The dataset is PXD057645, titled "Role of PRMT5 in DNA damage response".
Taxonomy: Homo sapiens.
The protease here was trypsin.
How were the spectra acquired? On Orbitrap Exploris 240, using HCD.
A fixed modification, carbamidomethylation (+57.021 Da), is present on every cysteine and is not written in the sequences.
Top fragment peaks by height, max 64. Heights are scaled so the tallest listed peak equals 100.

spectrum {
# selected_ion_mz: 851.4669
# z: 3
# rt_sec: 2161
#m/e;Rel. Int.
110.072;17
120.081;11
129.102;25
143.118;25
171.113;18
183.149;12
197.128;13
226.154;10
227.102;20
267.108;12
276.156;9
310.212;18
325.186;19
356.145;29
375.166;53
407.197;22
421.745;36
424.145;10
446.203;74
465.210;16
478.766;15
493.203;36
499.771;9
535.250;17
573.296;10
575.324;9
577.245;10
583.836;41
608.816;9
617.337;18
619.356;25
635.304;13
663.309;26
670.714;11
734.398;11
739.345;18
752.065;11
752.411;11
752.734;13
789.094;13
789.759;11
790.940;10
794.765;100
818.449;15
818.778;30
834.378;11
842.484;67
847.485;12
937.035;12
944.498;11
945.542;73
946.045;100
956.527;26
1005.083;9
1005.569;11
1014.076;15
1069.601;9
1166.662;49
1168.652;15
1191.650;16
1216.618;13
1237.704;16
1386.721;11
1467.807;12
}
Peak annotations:
| m/z | ion |
|---|---|
| 110.072 | imm H |
| 129.102 | y1-H2O |
| 143.118 | a2 |
| 171.113 | b2 |
| 197.128 | internal-PV |
| 226.154 | internal-PK |
| 227.102 | internal-PE |
| 267.108 | internal-EH |
| 276.156 | y2 |
| 310.212 | internal-PVL |
| 325.186 | internal-PLN |
| 356.145 | internal-PEE |
| 421.745 | y7²⁺ |
| 478.766 | y8²⁺ |
| 493.203 | internal-PEEH |
| 575.324 | y10-NH3²⁺ |
| 583.836 | y10²⁺ |
| 617.337 | y5 |
| 619.356 | y11²⁺ |
| 663.309 | b6 |
| 734.398 | y13²⁺ |
| 790.940 | y14²⁺ |
| 794.765 | y21³⁺ |
| 842.484 | y7 |
| 847.485 | y15²⁺ |
| 937.035 | y17-NH3²⁺ |
| 945.542 | y17²⁺ |
| 946.045 | y17²⁺ 13C |
| 956.527 | y8 |
| 1005.569 | y18-NH3²⁺ |
| 1014.076 | y18²⁺ |
| 1069.601 | y9 |
| 1166.662 | y10 |
| 1191.650 | y21²⁺ |
| 1237.704 | y11 |
| 1386.721 | b13 |
| 1467.807 | y13 |
Best hit: VAPEEHPVLLTEAPLNPKANREK
Certainty: 99%
Formula: C113H186N32O35; Calculated mass: 2551.3758 Da; Mass error: +1.2 ppm; Matched intensity: 68%; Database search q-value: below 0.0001